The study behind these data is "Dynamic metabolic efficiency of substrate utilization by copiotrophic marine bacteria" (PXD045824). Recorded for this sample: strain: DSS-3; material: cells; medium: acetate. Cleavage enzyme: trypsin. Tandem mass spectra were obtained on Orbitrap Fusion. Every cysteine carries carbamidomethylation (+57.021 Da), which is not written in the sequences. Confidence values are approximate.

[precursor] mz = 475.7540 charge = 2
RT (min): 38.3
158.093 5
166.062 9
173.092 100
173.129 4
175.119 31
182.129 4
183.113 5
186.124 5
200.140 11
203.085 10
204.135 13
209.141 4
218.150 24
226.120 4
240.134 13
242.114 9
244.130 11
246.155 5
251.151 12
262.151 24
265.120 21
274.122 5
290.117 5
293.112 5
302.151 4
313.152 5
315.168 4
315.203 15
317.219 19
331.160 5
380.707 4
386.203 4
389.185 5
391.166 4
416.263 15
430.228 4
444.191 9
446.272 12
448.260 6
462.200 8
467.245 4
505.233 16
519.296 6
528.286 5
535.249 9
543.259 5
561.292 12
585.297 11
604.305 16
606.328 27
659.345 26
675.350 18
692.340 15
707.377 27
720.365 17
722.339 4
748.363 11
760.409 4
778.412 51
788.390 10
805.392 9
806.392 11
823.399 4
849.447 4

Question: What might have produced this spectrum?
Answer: {"TAATSAMVAK": "high"}

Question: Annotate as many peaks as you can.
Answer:
b2	173.092
y2-H2O	200.140
y2	218.150
b3-H2O	226.120
b3	244.130
int SAM	290.117
int AMV	302.151
y3	317.219
int AATS	331.160
y8-H2O^2	380.707
int SAMV	389.185
int TSAM	391.166
y4	448.260
prec-NH3^2	467.245
y5	519.296
y6	606.328
y7	707.377
y8-H2O	760.409
y8	778.412
y9	849.447

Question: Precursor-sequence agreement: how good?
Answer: m/z (calc) = 475.7524; error = +3.3 ppm.

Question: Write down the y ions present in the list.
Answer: y2, y3, y4, y5, y6, y7, y8 and y9.